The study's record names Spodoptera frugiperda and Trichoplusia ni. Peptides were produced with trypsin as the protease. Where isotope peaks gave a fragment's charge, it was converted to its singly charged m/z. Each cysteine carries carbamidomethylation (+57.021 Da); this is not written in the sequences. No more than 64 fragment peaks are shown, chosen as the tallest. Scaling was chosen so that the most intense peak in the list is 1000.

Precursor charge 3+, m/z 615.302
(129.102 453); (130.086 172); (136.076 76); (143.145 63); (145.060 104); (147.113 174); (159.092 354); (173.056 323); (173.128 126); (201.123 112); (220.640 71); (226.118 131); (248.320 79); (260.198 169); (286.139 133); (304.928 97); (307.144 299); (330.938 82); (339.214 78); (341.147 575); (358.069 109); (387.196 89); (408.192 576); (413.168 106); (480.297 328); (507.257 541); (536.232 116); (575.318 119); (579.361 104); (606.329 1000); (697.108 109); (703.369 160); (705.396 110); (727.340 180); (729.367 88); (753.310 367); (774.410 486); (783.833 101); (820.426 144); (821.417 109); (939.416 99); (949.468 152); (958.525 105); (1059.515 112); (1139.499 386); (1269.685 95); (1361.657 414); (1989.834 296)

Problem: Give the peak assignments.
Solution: 147.113 (y1 +K), 307.144 (y2 +C), 408.192 (y3 +T), 507.257 (y4 +V), 606.329 (y5 +V), 705.396 (y6 +V), 820.426 (y7 +D), 949.468 (y8 +E), 201.123 (b2 +IS), 727.340 (b6), 1139.499 (b10), 129.102 (y1-H2O), 130.086 (y1-NH3), 173.128 (a2), 226.118 (PQ internal), 341.147 (PQD internal), 413.168 (DPAE internal), 159.092 (Imm-W)

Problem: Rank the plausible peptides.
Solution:
1. ISWPQDPAEDVVVTCK | 0.99

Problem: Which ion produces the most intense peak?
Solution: The ion y5 gives the peak at m/z 606.329; it corresponds to the last 5 residues (VVTCK), charge 1+.

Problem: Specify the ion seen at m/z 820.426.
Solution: The peak at m/z 820.426 is y7: the last 7 residues (DVVVTCK), charge 1+.

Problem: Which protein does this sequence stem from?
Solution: Protein anon-37Cs-like isoform X1 (LOC113508941, A0A7E5X3Y2, Trichoplusia ni), residues 245 to 260.